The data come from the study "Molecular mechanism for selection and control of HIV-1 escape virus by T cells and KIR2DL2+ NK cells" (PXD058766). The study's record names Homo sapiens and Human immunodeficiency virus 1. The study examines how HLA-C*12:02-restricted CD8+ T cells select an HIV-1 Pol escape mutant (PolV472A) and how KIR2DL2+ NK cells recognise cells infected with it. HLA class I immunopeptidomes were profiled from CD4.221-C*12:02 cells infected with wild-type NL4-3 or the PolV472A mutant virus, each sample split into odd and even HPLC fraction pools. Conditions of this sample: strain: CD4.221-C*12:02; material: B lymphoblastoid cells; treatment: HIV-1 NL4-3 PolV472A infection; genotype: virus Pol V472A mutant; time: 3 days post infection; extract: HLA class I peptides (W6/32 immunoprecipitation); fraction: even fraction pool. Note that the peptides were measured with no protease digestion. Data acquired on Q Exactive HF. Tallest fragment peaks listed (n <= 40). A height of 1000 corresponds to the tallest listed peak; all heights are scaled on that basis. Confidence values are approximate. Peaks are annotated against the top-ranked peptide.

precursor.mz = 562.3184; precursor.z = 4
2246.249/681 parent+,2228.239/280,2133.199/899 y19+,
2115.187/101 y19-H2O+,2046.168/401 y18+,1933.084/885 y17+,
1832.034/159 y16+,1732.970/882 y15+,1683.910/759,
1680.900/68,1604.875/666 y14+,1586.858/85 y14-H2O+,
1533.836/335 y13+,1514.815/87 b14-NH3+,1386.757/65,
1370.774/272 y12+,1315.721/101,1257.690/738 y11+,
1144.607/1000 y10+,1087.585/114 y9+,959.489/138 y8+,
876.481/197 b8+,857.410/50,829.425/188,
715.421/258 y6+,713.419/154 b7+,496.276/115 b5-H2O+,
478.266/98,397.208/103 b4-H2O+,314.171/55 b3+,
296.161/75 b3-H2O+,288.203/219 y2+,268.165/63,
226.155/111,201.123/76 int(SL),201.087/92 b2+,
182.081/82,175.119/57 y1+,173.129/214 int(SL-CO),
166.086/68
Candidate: (ac)-ASLTVKAYLLGKEDAAREIR (confident)
Mods: acetylation on the N-terminus
Molecular formula: C99H168N28O31
Intensity explained: 82%
Taxon: Homo sapiens
Measured neutral mass: 2245.244 Da
Order taken from the database: E13-D14, A15-E18